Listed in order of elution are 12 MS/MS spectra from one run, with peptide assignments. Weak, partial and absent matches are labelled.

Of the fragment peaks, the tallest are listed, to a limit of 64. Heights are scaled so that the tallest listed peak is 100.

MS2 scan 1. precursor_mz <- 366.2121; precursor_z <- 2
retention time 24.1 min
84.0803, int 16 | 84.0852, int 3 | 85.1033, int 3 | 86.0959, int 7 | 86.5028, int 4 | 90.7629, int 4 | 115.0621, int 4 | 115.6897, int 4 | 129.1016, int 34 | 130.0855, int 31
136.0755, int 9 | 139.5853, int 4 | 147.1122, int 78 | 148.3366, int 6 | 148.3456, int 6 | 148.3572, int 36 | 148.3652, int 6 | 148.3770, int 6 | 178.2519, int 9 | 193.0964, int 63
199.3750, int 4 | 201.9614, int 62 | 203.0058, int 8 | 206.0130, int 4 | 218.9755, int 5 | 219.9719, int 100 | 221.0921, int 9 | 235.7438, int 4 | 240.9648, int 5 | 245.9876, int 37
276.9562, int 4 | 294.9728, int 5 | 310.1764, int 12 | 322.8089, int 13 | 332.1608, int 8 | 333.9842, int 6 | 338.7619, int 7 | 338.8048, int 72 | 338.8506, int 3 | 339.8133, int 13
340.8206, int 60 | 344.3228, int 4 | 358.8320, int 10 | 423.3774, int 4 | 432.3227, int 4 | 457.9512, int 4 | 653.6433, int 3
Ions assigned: none made
Assignment: not identified

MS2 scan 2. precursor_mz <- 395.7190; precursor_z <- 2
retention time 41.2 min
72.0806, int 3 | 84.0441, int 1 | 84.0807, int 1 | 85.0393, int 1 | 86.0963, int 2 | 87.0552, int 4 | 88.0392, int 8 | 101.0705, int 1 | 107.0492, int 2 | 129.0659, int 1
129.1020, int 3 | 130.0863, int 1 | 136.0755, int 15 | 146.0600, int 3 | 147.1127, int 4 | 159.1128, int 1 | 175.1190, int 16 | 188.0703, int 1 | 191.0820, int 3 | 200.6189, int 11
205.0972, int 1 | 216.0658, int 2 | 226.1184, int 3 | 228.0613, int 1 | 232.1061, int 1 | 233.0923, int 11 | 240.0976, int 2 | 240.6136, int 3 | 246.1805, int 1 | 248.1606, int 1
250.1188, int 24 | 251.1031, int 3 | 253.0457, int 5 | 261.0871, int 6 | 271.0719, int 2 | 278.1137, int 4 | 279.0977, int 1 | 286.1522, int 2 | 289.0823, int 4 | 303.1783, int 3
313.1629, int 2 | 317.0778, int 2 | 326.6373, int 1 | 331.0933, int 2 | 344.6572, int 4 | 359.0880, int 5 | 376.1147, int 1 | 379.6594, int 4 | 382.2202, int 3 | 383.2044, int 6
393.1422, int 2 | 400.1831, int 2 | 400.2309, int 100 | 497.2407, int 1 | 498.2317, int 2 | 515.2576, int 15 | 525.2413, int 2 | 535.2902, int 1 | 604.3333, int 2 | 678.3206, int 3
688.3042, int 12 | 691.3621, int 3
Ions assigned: 147.11: y1, 691.36: y6, 129.10: y1-H2O, 72.08: immonium V, 86.10: immonium L/I, 604.33: y5, 130.09: y1-NH3, 159.11: a2, 84.04: immonium E-H2O, 84.08: immonium K-NH3, 101.07: immonium Q
Assignment: VSSQLEK
Confidence: tentative, 55%

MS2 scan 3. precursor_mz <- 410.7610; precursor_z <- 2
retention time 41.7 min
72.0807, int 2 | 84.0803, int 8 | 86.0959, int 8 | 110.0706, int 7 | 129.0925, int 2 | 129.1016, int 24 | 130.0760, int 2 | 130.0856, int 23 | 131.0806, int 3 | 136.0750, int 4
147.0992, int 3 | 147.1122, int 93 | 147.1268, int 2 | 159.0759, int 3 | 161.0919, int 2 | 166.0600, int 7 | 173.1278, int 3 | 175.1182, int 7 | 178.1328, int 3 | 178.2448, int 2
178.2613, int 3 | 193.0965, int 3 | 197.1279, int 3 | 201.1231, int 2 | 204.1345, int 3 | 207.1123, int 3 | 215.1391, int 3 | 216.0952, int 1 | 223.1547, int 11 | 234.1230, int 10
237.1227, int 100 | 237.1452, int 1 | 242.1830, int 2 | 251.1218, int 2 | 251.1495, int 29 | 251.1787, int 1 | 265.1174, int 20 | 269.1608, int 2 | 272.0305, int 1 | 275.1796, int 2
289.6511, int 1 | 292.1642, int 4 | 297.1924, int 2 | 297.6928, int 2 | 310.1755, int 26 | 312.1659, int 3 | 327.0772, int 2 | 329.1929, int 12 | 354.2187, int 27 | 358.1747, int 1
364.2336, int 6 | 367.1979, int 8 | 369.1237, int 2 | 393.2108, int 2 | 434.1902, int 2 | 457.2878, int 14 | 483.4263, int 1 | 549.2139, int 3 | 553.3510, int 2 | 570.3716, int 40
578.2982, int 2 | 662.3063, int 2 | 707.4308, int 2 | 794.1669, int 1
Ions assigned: 570.37: y5, 251.15: b2, 354.22: y6++, 457.29: y4, 329.19: y3, 223.15: a2, 86.10: immonium L/I, 84.08: immonium K-NH3, 110.07: immonium H, 175.12: y1, 364.23: b3, 312.17: y3-NH3, 707.43: y6
Assignment: LHLKPGR
Confidence: leaning, 80%

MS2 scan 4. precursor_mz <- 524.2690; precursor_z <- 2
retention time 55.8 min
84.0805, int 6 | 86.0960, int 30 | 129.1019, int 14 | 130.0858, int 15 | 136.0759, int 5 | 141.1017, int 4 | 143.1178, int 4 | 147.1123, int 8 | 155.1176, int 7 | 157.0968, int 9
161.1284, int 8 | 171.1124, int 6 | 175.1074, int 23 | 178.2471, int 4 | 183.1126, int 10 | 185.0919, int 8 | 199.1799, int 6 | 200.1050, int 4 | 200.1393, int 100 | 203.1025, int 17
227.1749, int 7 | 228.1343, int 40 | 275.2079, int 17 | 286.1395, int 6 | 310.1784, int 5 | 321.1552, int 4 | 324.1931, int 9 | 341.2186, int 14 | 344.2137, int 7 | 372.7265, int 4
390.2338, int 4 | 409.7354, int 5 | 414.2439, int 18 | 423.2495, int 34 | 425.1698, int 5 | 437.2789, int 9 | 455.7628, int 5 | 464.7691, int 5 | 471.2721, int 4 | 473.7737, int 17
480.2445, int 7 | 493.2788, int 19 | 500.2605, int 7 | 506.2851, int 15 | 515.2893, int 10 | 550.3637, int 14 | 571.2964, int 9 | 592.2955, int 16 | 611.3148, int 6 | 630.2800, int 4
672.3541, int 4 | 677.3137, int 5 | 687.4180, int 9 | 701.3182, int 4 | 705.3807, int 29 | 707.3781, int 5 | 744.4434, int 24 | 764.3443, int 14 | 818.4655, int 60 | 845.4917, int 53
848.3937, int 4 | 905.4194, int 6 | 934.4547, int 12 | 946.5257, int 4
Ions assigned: 200.14: y2-H2O, 86.10: immonium L/I, 130.09: y1-NH3, 764.34: y7, 129.10: y1-H2O, 934.45: y9, 147.11: y1, 171.11: b2, 84.08: immonium K-NH3, 677.31: y6, 143.12: a2
Assignment: IGLSESENAK
Confidence: leaning, 80%
Apparently also in the isolation window: NIILSDDKK/2 at m/z 523.30, with 228.13: b2, 275.21: y2, 341.22: b3, 390.23: y3, 592.30: y5, 705.38: y6, 818.47: y7

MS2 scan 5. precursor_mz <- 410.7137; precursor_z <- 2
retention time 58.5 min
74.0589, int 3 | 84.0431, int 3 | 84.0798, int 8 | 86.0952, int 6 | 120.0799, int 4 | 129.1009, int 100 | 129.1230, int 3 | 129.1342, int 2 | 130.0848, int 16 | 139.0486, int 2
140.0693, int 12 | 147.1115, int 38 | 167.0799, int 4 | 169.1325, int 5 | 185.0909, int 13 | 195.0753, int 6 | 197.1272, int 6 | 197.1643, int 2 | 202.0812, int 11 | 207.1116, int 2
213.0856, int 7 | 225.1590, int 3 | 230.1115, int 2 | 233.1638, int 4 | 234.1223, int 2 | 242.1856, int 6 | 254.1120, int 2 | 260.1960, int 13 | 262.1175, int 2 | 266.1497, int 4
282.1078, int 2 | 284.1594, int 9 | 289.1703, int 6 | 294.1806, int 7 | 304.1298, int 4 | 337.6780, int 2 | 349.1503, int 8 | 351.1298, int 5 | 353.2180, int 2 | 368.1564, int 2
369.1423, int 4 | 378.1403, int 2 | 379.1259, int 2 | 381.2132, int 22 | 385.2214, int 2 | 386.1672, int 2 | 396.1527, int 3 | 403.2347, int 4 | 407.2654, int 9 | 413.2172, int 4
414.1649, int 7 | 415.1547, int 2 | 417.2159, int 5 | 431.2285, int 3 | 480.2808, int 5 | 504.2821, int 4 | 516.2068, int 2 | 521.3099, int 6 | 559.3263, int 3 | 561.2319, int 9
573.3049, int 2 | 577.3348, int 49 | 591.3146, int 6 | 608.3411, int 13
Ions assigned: none made
Assignment: none found

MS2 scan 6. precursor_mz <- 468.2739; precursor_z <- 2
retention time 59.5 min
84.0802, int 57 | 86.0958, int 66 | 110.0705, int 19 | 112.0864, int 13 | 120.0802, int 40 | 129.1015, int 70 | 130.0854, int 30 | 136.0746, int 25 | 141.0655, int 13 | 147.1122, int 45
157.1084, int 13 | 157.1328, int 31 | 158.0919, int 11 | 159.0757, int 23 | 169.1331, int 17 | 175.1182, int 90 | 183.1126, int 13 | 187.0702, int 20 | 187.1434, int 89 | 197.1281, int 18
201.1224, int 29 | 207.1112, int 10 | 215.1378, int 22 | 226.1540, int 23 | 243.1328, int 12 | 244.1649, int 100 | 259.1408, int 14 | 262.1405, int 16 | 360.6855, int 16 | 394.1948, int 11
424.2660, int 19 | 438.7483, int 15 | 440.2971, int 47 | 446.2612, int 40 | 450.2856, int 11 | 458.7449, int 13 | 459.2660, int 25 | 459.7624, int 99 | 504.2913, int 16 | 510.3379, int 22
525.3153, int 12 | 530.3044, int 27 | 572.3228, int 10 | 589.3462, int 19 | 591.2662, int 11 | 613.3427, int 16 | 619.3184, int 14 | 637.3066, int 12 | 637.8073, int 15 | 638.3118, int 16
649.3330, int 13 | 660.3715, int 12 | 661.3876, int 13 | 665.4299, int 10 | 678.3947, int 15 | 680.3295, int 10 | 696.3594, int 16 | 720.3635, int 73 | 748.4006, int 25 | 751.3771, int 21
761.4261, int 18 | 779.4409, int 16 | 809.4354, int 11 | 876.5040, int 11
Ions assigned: 459.76: parent-NH3++, 175.12: y1, 86.10: immonium L/I, 120.08: immonium F, 459.27: parent-H2O++, 589.35: b5, 761.43: b7, 779.44: y7, 678.39: y6, 259.14: y2-NH3, 112.09: immonium R-NH3, 157.11: y1-H2O, 660.37: b6, 158.09: y1-NH3, 572.32: b5-NH3
Assignment: RTFALATR
Confidence: fairly confident, 85%
Theoretical neutral mass: 934.5348 Da
Order taken from the database: F3-L5

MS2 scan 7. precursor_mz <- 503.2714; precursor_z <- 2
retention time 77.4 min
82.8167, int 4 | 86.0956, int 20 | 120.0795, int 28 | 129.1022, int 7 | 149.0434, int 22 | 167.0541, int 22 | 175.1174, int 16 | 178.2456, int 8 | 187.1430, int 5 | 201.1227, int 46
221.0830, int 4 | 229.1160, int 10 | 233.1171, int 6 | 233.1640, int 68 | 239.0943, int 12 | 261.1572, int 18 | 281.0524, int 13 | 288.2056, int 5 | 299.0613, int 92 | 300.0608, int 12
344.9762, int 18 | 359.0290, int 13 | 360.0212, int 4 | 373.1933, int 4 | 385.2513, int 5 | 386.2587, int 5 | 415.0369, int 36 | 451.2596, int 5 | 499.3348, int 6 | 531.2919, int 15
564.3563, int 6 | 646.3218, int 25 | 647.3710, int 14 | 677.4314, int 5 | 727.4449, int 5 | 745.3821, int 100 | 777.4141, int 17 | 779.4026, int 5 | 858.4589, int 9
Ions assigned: 745.38: y6, 233.16: a2, 120.08: immonium F, 646.32: y5, 86.10: immonium L/I, 261.16: b2, 175.12: y1, 531.29: y4, 858.46: y7, 288.21: y2, 373.19: y6++
Assignment: FIVDNELR
Confidence: fairly confident, 95%
Theoretical neutral mass: 1004.5291 Da
Order taken from the database: N5-E6

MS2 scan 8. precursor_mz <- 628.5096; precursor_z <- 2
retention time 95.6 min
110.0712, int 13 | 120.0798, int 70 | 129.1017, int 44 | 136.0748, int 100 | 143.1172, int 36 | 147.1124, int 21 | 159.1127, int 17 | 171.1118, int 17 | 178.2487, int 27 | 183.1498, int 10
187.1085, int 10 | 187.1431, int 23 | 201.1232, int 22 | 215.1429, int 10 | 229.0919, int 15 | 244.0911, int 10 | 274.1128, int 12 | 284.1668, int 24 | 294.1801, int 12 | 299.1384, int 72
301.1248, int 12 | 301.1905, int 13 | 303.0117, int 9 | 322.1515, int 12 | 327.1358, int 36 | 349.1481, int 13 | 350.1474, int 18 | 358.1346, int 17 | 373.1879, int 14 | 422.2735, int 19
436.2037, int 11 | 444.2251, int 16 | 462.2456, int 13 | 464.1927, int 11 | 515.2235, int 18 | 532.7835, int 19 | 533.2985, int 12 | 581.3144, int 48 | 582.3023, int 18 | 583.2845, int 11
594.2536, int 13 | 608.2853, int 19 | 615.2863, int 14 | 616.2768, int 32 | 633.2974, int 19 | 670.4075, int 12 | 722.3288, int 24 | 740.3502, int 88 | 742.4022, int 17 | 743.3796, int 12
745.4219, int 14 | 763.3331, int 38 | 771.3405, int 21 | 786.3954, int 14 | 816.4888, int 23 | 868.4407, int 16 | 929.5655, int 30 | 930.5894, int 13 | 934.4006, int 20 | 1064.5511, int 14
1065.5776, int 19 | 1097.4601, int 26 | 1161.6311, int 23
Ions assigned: none made
Assignment: no confident match

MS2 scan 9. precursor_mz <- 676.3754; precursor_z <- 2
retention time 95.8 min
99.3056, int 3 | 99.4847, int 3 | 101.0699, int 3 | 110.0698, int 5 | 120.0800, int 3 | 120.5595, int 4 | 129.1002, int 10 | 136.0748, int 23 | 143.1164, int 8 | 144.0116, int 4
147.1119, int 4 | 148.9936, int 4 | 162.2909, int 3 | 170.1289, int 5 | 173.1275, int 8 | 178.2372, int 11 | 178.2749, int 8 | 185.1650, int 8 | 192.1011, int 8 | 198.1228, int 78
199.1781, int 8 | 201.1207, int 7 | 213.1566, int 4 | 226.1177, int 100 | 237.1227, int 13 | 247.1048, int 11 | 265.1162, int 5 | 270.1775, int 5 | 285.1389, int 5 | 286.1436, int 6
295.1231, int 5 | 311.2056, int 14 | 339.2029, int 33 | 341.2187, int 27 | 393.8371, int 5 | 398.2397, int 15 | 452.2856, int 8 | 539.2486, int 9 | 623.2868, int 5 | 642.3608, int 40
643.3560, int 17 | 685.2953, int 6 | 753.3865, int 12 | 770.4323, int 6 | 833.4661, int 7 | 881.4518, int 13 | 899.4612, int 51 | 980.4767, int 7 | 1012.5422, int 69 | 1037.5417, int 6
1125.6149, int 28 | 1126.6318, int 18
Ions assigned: none made
Assignment: unknown

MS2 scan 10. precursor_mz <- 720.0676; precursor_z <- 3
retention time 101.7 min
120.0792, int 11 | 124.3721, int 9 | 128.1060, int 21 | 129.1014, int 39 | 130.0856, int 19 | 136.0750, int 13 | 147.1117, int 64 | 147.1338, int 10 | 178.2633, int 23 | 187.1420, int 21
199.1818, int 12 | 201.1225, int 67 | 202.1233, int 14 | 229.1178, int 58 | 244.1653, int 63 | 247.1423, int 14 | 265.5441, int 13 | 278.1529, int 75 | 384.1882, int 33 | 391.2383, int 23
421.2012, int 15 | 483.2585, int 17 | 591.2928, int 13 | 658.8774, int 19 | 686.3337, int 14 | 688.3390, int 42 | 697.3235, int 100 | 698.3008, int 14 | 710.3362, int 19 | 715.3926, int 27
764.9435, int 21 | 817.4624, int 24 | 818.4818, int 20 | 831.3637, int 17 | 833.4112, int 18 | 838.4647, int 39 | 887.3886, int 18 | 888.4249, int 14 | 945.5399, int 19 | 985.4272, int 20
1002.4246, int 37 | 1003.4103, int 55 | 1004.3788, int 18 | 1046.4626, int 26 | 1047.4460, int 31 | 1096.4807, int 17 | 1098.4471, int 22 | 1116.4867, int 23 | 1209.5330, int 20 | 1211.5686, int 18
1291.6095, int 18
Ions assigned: none made
Assignment: unidentified

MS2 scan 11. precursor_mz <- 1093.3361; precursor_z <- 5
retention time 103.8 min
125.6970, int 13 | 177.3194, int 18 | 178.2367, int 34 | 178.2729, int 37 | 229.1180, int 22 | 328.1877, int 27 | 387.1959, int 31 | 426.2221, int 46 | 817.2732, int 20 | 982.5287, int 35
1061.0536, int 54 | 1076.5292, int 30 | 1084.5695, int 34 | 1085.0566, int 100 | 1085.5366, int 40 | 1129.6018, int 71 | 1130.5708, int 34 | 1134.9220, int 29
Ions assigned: none made
Assignment: no peptide assigned

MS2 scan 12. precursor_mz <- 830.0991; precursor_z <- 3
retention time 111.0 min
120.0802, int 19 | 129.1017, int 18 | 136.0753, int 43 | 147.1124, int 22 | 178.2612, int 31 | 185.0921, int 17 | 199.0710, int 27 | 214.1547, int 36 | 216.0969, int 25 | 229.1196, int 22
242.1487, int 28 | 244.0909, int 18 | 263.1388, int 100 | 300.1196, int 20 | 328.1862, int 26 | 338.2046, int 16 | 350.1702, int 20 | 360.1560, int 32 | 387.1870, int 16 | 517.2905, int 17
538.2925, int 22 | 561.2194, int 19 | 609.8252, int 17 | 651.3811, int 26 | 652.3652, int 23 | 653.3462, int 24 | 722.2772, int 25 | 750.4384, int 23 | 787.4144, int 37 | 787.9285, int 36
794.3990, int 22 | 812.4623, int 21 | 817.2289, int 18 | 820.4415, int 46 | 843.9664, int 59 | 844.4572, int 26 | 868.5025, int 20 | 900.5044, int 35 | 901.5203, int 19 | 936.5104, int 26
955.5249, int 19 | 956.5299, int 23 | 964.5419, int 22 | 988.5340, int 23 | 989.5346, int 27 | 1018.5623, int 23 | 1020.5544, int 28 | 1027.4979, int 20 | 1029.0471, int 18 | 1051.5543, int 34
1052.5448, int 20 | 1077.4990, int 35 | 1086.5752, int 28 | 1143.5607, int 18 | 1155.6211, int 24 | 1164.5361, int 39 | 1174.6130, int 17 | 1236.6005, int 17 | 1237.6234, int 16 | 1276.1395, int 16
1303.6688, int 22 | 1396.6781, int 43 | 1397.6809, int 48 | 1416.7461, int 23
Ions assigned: 843.97: y14++, 787.41: y13++, 900.50: y15++, 1020.55: y17-NH3++, 199.07: b2-H2O, 1155.62: y9, 1018.56: y8, 147.11: y1, 964.54: y16++, 300.12: b3-H2O, 868.50: y15-CH4SO++, 561.22: b5, 120.08: immonium F, 955.52: y16-H2O++, 129.10: y1-H2O, 1029.05: y17++, 517.29: y4, 387.19: y3-NH3
Assignment: DTTNEQLISALFHQLM[Oxidation]LLQEK
Confidence: fairly confident, 90%
Theoretical neutral mass: 2487.2679 Da
Order taken from the database: D1-N4, S9-F12, Q14-L17, L18-E20

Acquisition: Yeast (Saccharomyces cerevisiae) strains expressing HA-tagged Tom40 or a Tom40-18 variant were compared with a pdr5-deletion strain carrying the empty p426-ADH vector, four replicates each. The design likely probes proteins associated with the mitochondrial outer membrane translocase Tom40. Cleavage enzyme: trypsin. The method of fragmentation was HCD.